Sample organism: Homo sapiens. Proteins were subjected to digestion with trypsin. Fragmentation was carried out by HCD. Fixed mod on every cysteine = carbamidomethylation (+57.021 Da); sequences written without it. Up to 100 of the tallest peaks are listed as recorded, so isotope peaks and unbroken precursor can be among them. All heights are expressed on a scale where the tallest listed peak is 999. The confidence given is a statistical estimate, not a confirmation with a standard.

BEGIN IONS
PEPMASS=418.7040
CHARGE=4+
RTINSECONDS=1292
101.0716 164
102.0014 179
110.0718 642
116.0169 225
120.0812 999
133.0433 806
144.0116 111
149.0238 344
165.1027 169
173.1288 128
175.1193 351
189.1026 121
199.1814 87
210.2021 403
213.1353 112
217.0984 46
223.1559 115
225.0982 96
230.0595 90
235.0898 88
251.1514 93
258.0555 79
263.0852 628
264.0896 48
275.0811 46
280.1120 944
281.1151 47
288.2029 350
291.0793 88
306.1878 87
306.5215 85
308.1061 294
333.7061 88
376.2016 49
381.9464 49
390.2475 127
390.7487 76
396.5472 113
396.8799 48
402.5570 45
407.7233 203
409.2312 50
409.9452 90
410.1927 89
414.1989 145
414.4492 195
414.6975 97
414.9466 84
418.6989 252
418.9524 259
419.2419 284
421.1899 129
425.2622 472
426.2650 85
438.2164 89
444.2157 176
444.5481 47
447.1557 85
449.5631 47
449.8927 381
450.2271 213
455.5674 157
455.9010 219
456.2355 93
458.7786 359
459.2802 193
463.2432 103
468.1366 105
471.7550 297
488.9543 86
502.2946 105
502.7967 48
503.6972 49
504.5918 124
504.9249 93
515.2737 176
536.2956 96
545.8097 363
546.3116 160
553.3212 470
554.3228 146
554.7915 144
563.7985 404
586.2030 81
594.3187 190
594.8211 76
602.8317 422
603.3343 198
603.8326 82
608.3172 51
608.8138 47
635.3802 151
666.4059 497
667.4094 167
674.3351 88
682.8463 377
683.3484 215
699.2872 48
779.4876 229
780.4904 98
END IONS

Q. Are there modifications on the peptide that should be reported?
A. No, nothing to report.

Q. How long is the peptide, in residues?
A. 13 residues.

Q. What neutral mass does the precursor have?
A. M = (m/z − 1.00728) × 4 = 1670.787 Da.

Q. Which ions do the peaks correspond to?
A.
m/z 175.1193: y1
m/z 288.2029: y2
m/z 425.2622: y3
m/z 213.1353: y3(2+)
m/z 553.3212: y4
m/z 666.4059: y5
m/z 333.7061: y5(2+)
m/z 779.4876: y6
m/z 390.2475: y6(2+)
m/z 458.7786: y7(2+)
m/z 306.1878: y7(3+)
m/z 502.2946: y8(2+)
m/z 545.8097: y9(2+)
m/z 602.8317: y10(2+)
m/z 682.8463: y11(2+)
m/z 455.5674: y11(3+)
m/z 504.5918: y12(3+)
m/z 308.1061: b2
m/z 468.1366: b3
m/z 447.1557: b7(2+)
m/z 503.6972: b8(2+)
m/z 536.2956: y4-17
m/z 594.3187: y10-17(2+)
m/z 674.3351: y11-17(2+)
m/z 133.0433: a1
m/z 280.1120: a2
m/z 414.1989: p-18(4+)
m/z 414.4492: p-17(4+)
m/z 418.6989: p(4+)
m/z 223.1559: internal-HL-28
m/z 225.0982: internal-SH
m/z 251.1514: internal-HL
m/z 275.0811: internal-CN
m/z 101.0716: Imm-Q
m/z 110.0718: Imm-H
m/z 120.0812: Imm-F
m/z 281.1151: a2+i
m/z 306.5215: y7(3+)+i
m/z 390.7487: y6(2+)+i
m/z 414.6975: p-17(4+)+i
m/z 414.9466: p-17(4+)+2i
m/z 418.9524: p(4+)+i
m/z 426.2650: y3+i
m/z 455.9010: y11(3+)+i
m/z 456.2355: y11(3+)+2i
m/z 459.2802: y7(2+)+i
m/z 502.7967: y8(2+)+i
m/z 504.9249: y12(3+)+i
m/z 546.3116: y9(2+)+i
m/z 554.3228: y4+i
m/z 594.8211: y10-17(2+)+i
m/z 603.3343: y10(2+)+i
m/z 603.8326: y10(2+)+2i
m/z 667.4094: y5+i
m/z 683.3484: y11(2+)+i
m/z 780.4904: y6+i

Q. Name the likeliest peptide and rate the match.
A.
1. CFCNSSHLIQHLR, near certain

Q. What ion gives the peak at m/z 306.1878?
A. The peak at m/z 306.1878 is assigned to y7(3+), which represents the last 7 residues (HLIQHLR), charge 3+.